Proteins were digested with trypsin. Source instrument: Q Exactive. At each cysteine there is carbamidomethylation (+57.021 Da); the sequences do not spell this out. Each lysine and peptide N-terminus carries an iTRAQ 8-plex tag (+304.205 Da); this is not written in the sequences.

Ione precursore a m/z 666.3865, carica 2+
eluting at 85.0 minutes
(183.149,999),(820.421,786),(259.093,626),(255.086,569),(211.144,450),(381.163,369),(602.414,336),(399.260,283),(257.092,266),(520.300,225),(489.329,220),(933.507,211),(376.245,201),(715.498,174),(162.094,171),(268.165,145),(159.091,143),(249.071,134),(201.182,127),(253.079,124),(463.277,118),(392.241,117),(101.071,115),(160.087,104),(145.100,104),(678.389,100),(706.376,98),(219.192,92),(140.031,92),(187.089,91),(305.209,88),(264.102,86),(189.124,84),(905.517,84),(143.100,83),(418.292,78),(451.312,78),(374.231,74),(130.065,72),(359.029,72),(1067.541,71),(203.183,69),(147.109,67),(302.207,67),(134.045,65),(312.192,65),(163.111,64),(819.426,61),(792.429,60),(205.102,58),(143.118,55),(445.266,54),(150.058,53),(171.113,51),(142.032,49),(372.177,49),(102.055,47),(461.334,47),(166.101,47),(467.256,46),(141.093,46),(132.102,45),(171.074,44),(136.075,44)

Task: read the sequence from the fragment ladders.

Neutral precursor mass: 1330.758 Da, from m/z 666.3865 at charge 2+.

y-ion series, C-terminus onward, starting at 19.018 (water plus a proton):
y1 132.102: +113.084 = L/I
y2 189.124: +57.022 = G
y3 302.207: +113.083 = L/I
y4 399.260: +97.053 = P
From the last y ion up to MH+: 932.51 = a gap that this step does not resolve

b ladder, read from the N-terminal end, beginning with a proton (1.007):
b1 392.241: +391.234 = S with the terminal +304.21
b2 463.277: +71.036 = A
b3 520.300: +57.023 = G
b4 706.376: +186.076 = W
b5 820.421: +114.045 = N
b6 933.507: +113.086 = L/I

matched_peptide = SAGWNIPIGL; calculated_mass = 1330.755 Da. The ladders do not distinguish L from I.

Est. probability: 99%
Peaks accounted for: {"132.102": "y1 +L", "189.124": "y2 +G", "302.207": "y3 +I", "399.260": "y4 +P", "392.241": "b1 +S", "463.277": "b2 +A", "520.300": "b3 +G", "706.376": "b4 +W", "820.421": "b5 +N", "933.507": "b6 +I", "171.113": "y2-H2O", "445.266": "b2-H2O", "678.389": "a4", "792.429": "a5", "905.517": "a6", "268.165": "int PIG", "159.091": "immonium W", "305.209": "intact tag"}